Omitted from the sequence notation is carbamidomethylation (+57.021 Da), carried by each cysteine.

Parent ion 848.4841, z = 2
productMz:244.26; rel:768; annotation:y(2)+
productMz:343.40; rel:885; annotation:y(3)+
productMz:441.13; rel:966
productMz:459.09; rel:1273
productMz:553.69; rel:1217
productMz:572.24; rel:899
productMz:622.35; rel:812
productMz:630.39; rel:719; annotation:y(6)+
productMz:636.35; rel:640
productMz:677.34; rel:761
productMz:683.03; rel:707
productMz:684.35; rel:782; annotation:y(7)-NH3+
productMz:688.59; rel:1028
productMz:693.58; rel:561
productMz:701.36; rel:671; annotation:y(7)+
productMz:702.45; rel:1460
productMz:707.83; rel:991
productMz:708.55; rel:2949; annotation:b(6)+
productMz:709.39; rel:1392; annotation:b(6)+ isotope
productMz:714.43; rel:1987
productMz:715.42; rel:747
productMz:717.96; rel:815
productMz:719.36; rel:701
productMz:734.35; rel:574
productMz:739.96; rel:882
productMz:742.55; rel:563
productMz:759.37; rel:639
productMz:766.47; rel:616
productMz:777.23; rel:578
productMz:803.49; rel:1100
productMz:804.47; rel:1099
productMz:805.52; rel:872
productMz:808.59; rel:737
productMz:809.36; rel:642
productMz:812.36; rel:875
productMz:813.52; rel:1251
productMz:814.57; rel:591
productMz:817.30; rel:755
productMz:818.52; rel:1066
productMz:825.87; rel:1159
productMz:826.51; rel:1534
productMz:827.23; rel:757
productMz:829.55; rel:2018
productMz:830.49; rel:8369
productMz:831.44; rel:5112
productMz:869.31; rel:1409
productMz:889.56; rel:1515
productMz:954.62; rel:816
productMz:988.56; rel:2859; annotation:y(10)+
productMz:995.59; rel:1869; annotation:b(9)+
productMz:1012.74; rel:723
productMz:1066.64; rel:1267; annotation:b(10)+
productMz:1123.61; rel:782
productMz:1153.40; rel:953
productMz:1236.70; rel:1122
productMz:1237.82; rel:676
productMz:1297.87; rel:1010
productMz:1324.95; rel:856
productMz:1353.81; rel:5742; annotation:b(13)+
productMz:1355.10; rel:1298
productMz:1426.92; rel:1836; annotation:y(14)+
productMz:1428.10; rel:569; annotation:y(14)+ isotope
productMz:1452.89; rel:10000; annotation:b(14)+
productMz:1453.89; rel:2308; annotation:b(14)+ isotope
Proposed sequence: LRPLLDTSVATADVPK (prob. 0.90)
Modifications: none
Elemental formula: C75H130N20O24
Calculated monoisotopic mass: 1694.9567 Da
Bond coverage: 6 of 15
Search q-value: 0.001
Protein: PEGA domain-containing protein (MXAN_5738, Q1D0E8)
Location: 221-236
Measured neutral mass: 1694.954 Da
Termini: one end was not made by the enzyme

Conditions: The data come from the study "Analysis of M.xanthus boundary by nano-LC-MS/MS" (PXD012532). Sample from Myxococcus xanthus DK 1622. Recorded for this sample: strain: DK1622; material: colony cells from interaction zone; medium: CTT agar (1.5%); pairing: wild type with wild type (non-boundary); genotype: wild type. Proteolysis: trypsin. Mass spectrometer: LTQ Orbitrap Velos. Fragmentation method: CID. The fragment scans are low resolution (about ±0.5 m/z).